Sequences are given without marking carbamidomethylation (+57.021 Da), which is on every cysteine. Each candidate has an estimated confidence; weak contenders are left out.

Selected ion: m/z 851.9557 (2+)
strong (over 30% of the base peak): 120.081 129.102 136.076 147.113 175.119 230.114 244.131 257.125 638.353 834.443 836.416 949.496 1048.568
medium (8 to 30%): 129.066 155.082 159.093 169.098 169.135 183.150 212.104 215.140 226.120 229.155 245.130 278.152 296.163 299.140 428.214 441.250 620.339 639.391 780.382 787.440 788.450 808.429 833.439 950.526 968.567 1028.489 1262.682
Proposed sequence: GAQLADVVLPGAAYTEK
Certainty: 90%
Other possibilities: n/a
Formula: C76H123N19O25
Share of listed intensity explained: 41%
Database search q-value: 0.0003
Measured neutral mass: 1701.897 Da
Order taken from the database: G1-A2, L4-A5, D6-V7, P10-E16
Explained peaks: [(129.066, "b2"), (129.102, "y1-H2O"), (136.076, "Imm-Y"), (147.113, "y1"), (226.120, "int PGA"), (257.125, "b3"), (428.214, "int QLAD"), (441.250, "b5"), (836.416, "y8"), (949.496, "y9"), (1048.568, "y10"), (1262.682, "y12")]

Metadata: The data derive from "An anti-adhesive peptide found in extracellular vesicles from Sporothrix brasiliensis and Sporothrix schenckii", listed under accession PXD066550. Source species: Sporothrix sp. The proteins underwent trypsin digestion. Note that the data were acquired on Orbitrap Exploris 480 with HCD fragmentation.